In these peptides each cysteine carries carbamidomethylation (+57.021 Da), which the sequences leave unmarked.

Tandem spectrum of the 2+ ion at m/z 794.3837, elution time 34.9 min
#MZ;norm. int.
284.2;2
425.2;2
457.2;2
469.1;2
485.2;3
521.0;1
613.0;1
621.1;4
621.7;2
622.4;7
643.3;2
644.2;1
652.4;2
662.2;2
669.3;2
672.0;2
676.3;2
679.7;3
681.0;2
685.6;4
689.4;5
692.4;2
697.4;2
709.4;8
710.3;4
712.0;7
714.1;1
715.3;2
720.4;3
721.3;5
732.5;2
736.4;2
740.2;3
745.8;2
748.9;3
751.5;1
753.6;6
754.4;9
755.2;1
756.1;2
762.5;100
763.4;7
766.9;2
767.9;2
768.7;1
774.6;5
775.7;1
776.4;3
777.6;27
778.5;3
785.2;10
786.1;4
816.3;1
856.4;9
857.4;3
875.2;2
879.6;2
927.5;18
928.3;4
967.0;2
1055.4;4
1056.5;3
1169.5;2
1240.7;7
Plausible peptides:
1. M[Oxidation]AEANKAFSHYRF | 99%
PTMs: oxidation on M1 | Formula: C71H102N20O20S | Mass error: +14.4 ppm | Share of listed intensity explained: 27% | Bonds covered: 8 of 12 | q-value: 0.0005 | Order not shown by the fragments: M1-A2, A4-N5, Y11-F13
Assigned peaks:
927.5	y7
785.2	prec-H2O++
856.4	y6
709.4	y5
622.4	y4
1240.7	y10
685.6	y11++
1055.4	y8
928.3	y7 isotope
621.1	y10++
710.3	y5 isotope
1056.5	y8 isotope
485.2	y3
857.4	y6 isotope
715.3	b7-NH3
879.6	b8

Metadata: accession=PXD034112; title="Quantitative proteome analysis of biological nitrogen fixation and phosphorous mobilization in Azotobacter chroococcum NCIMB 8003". Sample conditions: organism: Azotobacter chroococcum; strain: NCIMB 8003; material: cells. Digested with trypsin. How were the spectra acquired? On Orbitrap Fusion, using CID. Fragment m/z values are accurate only to about 0.5.